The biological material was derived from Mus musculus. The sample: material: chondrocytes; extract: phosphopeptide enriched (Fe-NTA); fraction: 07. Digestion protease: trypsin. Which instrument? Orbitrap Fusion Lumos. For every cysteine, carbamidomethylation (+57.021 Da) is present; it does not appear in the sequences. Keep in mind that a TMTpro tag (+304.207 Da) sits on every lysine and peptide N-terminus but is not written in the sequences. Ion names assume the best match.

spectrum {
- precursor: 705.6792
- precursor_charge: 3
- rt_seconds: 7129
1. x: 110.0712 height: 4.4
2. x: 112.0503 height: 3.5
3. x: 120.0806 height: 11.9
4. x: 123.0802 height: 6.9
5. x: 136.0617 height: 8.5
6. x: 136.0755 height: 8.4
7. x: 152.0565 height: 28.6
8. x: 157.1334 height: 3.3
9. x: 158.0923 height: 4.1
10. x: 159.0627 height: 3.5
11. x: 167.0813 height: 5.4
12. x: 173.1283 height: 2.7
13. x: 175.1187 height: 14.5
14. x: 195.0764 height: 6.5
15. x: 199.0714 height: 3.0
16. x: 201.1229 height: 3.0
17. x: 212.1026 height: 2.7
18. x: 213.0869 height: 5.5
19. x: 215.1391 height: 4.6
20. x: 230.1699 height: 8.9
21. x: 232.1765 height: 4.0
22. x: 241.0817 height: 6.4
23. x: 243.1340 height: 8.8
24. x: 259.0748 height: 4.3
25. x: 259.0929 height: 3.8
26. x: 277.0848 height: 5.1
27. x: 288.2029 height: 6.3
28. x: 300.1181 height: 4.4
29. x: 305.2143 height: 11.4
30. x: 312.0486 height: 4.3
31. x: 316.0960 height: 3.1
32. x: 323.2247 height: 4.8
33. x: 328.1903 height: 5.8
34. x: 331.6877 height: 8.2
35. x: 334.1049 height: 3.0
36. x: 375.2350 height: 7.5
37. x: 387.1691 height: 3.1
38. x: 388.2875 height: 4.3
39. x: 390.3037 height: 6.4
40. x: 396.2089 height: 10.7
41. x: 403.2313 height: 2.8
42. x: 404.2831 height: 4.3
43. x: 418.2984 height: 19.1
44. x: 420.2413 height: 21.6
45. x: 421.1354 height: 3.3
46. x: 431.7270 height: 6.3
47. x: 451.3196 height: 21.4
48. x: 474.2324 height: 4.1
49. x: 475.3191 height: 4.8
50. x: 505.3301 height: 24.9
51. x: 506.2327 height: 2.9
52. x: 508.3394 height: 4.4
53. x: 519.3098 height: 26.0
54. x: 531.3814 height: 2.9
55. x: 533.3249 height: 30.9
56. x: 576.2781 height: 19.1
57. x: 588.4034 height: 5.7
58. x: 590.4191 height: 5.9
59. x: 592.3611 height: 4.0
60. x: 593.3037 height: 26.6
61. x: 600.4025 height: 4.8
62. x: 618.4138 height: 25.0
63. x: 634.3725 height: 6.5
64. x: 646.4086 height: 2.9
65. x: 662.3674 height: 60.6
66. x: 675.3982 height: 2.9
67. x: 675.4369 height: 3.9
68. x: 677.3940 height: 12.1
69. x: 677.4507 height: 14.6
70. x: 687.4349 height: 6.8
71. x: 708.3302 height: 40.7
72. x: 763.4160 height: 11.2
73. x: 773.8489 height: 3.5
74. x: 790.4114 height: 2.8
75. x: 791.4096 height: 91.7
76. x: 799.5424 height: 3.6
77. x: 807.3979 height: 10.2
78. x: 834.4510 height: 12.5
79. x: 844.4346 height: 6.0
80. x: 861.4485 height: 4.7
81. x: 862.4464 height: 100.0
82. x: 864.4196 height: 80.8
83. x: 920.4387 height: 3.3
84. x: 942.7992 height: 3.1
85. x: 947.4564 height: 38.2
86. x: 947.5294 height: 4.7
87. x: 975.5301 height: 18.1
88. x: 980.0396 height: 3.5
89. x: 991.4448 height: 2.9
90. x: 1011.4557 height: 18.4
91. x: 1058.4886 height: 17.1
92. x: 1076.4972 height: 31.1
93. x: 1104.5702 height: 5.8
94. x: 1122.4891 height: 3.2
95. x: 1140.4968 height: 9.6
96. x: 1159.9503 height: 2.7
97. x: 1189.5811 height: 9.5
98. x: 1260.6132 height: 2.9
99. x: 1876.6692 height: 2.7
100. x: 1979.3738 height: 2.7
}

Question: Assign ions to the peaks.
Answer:
* 175.1187 = y1
* 288.2029 = y2
* 375.2350 = y3
* 593.3037 = y4
* 708.3302 = y5
* 807.3979 = y6
* 864.4196 = y7
* 1011.4557 = y8
* 506.2327 = y8 2+
* 1140.4968 = y9
* 420.2413 = b1
* 533.3249 = b2
* 662.3674 = b3
* 791.4096 = b4
* 862.4464 = b5
* 975.5301 = b6
* 1104.5702 = b7
* 158.0923 = y1-NH3
* 576.2781 = y4-NH3
* 947.4564 = y8-CH4SO
* 474.2324 = y8-CH4SO 2+
* 1076.4972 = y9-CH4SO
* 1122.4891 = y9-H2O
* 1189.5811 = y10-CH4SO
* 1260.6132 = y11-CH4SO
* 844.4346 = b5-H2O
* 505.3301 = a2
* 634.3725 = a3
* 763.4160 = a4
* 834.4510 = a5
* 947.5294 = a6
* 173.1283 = internal SL-CO
* 201.1229 = internal SL
* 215.1391 = internal LE-CO
* 241.0817 = internal EE-H2O
* 243.1340 = internal LE
* 259.0748 = internal EM[Oxidation]-H2O
* 259.0929 = internal EE
* 277.0848 = internal EM[Oxidation]
* 334.1049 = internal DW[Dioxidation]
* 421.1354 = internal DW[Dioxidation]S
* 305.2143 = tag ion

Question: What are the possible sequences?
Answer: DLEEALEM[Oxidation]GVDW[Dioxidation]SLR, good, 90%

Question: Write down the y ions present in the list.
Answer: y1, y2, y3, y4, y5, y6, y7, y8 and y9.